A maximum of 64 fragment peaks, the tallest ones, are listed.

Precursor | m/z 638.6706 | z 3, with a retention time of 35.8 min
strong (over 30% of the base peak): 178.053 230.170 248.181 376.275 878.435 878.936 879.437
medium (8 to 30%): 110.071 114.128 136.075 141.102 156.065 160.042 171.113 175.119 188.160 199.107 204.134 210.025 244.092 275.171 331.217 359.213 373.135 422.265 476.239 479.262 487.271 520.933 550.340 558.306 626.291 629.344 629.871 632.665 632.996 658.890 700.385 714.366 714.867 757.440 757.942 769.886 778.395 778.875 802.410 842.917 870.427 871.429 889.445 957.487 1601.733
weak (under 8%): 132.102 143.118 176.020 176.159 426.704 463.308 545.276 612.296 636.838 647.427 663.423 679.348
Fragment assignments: no assignments
Best candidate: not identified
Observed mass: 1912.990 Da

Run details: The protease here was trypsin.